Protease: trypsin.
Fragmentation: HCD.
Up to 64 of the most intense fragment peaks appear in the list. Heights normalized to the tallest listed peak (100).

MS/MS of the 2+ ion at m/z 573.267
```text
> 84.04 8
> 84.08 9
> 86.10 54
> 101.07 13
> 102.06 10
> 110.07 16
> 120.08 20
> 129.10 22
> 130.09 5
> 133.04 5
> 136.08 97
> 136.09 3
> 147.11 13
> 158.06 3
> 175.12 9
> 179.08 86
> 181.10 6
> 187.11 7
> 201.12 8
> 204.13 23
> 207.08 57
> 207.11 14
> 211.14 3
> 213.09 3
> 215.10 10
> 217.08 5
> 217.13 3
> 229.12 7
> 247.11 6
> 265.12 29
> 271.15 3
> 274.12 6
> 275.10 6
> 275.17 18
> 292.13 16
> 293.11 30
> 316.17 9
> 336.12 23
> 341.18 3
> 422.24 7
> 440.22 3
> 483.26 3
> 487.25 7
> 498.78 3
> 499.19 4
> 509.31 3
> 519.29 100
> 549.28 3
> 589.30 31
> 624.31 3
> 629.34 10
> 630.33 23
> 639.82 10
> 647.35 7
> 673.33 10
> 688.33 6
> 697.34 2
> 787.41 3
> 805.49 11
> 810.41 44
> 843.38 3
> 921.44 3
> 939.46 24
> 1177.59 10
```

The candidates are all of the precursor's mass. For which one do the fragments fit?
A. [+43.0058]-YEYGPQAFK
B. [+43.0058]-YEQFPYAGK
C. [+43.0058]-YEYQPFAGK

The answer is C.

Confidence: firm, 99%
Annotation: immonium E-H2O (84.04) | immonium K-NH3 (84.08) | immonium Q (101.07) | immonium E (102.06) | immonium F (120.08) | y1-H2O (129.10) | y1-NH3 (130.09) | immonium Y (136.08) | y1 (147.11) | a1 (179.08) | y2-NH3 (187.11) | y2 (204.13) | b1 (207.08) | internal EY-CO (265.12) | internal EY-H2O (275.10) | y3 (275.17) | internal YQ (292.13) | internal EY (293.11) | internal PFA (316.17) | b2 (336.12) | y4 (422.24) | b3 (499.19) | y5 (519.29) | y6-NH3 (630.33) | y6 (647.35) | y7 (810.41) | y8-H2O (921.44) | y8 (939.46)